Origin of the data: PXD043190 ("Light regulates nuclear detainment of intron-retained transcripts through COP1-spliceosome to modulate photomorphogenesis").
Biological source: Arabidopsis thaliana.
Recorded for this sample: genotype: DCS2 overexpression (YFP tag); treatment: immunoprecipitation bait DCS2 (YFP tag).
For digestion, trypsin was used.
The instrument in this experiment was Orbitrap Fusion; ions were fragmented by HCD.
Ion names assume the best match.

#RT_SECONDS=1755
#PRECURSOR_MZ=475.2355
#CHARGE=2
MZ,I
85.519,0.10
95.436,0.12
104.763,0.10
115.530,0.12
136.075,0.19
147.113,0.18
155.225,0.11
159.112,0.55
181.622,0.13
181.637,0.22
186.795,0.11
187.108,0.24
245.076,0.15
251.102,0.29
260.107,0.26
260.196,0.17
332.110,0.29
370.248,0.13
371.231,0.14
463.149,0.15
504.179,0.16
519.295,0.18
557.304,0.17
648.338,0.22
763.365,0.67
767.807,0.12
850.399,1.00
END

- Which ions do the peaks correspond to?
  147.11 is y1 +K, 260.20 is y2 +L, 519.30 is y4 +MQ, 648.34 is y5 +E, 763.37 is y6 +D, 850.40 is y7 +S, 187.11 is b2 +VS, 370.25 is y3-H2O, 371.23 is y3-NH3, 159.11 is a2, 245.08 is DE internal, 260.11 is MQ internal, 332.11 is SDE internal, 463.15 is SDEM internal, 504.18 is DEMQ internal

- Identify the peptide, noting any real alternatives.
  1) VSDEMQLK (confident)